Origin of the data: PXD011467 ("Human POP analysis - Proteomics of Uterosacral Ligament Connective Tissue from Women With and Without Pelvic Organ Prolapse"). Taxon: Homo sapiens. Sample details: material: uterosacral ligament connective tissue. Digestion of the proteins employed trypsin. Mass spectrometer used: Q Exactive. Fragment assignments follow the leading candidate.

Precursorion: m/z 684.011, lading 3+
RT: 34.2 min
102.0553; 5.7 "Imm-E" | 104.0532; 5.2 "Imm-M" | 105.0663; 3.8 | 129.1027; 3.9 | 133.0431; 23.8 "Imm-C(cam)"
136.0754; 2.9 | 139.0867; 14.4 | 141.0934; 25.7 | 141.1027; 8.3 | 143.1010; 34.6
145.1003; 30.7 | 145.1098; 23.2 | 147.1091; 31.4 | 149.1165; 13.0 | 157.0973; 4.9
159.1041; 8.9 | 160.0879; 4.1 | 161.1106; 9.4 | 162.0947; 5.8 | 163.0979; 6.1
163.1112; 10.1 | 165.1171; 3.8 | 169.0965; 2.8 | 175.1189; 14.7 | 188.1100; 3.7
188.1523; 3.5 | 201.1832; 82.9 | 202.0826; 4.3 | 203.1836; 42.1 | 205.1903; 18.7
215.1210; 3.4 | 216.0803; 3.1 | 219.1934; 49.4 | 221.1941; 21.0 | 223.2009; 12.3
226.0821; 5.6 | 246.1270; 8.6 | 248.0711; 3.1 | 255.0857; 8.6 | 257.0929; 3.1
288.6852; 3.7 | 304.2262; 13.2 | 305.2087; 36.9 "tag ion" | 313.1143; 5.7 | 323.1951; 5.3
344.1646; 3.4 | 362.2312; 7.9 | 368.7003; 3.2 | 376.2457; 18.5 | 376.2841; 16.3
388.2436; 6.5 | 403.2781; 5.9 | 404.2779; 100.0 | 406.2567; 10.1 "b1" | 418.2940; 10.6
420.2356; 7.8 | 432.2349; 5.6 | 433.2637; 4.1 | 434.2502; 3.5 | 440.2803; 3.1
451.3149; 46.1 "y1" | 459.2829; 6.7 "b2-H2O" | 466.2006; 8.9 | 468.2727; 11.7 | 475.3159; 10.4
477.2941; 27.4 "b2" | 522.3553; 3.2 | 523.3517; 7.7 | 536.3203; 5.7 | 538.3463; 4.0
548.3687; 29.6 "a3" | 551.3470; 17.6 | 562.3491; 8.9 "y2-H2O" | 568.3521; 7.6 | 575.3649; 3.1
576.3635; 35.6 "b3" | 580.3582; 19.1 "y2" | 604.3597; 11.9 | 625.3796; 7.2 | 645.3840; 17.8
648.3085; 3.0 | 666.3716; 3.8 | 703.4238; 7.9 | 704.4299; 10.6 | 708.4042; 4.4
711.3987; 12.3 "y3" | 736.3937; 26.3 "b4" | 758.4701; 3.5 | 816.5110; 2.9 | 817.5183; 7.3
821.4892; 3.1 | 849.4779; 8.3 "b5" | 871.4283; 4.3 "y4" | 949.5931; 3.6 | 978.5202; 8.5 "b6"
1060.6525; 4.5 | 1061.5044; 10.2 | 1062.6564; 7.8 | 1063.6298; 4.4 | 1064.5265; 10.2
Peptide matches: {"[iTRAQ8plex]-TAVC[Carbamidomethyl]IENSC[Carbamidomethyl]MEK[iTRAQ8plex]": "99%"}
Molecular formula: C70[13C]14H144N22[15N]2O28S3 | Calculated monoisotopic mass: 2049.0154 Da | Share of listed intensity explained: 25% | Backbone bonds with an ion: 10 of 11 | Protein's organism: Homo sapiens | Precursor neutral mass: 2049.011 Da | Order not fixed by the main ion series: N7-S8